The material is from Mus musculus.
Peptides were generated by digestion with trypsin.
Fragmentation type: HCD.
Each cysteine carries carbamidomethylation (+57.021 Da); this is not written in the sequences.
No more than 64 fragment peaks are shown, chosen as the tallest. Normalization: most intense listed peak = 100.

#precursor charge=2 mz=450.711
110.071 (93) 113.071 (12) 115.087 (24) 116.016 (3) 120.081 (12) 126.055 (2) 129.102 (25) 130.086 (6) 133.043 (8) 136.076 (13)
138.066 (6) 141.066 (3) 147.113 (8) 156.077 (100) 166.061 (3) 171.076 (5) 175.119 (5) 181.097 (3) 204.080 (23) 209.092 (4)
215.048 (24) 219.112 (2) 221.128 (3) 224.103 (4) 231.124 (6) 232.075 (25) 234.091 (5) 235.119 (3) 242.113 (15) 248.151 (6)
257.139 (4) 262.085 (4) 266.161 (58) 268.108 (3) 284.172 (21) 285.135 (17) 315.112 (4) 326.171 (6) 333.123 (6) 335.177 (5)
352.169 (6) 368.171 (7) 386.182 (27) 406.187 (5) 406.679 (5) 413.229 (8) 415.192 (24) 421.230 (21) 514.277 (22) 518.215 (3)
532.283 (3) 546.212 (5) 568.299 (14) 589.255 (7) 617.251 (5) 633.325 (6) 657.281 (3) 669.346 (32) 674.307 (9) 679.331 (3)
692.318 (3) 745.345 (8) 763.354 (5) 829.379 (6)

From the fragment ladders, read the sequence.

Charge 2+ and m/z 450.711 put the neutral mass of the precursor at 899.407 Da.

Reading the y ions from the C-terminus, with water plus a proton (19.018) as the start:
y1 156.077: +137.059 = H
y2 284.172: +128.095 = K
y3 421.230: +137.058 = H
y4 568.299: +147.069 = F
y5 669.346: +101.047 = T
y6 829.379: +160.033 = C(+57.02)
Last y -> MH+ (whole peptide): 71.04 = A

b ladder (N-terminus first), start = proton (1.007):
b2 232.075: +231.068 = tentatively A + C(+57.02), order unknown
b3 333.123: +101.048 = T
b5 617.251: +284.128 = tentatively F + H, order unknown
b6 745.345: +128.094 = K
(MH+ - H2O) less the final b ion: 137.06 = H

Matched to ACTFHKH, 899.407 Da calc.

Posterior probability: 99%
What each peak is:
156.077 y1
110.071 immonium H
266.161 y2-H2O
669.346 y5
386.182 int(TFH)
232.075 b2
415.192 y6²⁺
204.080 a2
514.277 int(TFHK)
284.172 y2
421.230 y3
285.135 int(FH)
568.299 y4
120.081 immonium F
133.043 immonium C(cam)
413.229 int(FHK)
745.345 b6
589.255 a5
368.171 int(TFH-H2O)
829.379 y6
326.171 y5-H2O²⁺
333.123 b3
138.066 y1-H2O
406.187 y6-H2O²⁺
406.679 y6-NH3²⁺
335.177 y5²⁺
234.091 int(CT-CO)
546.212 int(CTFH)
617.251 b5
257.139 int(FH-CO)
262.085 int(CT)
315.112 b3-H2O